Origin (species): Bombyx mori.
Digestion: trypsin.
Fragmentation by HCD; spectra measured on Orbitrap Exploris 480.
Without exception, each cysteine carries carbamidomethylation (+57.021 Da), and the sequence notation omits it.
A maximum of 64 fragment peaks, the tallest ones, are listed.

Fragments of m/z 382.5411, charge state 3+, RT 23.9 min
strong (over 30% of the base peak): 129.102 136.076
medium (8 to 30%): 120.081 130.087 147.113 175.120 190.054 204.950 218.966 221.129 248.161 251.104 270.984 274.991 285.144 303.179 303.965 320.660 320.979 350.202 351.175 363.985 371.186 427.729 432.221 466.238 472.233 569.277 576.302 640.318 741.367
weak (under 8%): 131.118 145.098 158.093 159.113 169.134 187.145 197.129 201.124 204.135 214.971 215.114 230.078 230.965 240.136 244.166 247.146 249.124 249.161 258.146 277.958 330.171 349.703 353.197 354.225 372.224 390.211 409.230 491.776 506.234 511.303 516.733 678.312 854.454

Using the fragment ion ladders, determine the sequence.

With a charge of 3+, the precursor at m/z 382.5411 amounts to 1144.601 Da as a neutral molecule.

The y-ion series, read from the C-terminus, with a start of 19.018 (water plus a proton):
y1 175.120: +156.102 = R
y(n) 303.179: +128.059 = possibly Q, or A + G (order not shown)
y(n) 432.221: +129.042 = E
y(n) 569.277: +137.056 = H
y(n) 640.318: +71.041 = A
y(n) 741.367: +101.049 = T
y(n) 854.454: +113.087 = L/I
Difference between MH+ and the last y ion: 291.15 = possibly K + Y (order not shown)

These singly charged ions give only part of the sequence: <291.15>LTAHE<128.059>R. L = Leu or Ile.

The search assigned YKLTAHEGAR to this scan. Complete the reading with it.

291.15 Da is YK, whose residues add up to 291.158.
128.059 Da is GA, whose residues add up to 128.059.
Peptide mass: 1144.599 Da (calculated).

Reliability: 99%
Ions assigned:
  136.076 imm Y
  158.093 y1-NH3
  175.120 y1
  285.144 y5++
  303.179 y3
  320.660 y6++
  371.186 y7++
  427.729 y8++
  432.221 y4
  491.776 y9++
  569.277 y5
  640.318 y6
  741.367 y7
  854.454 y8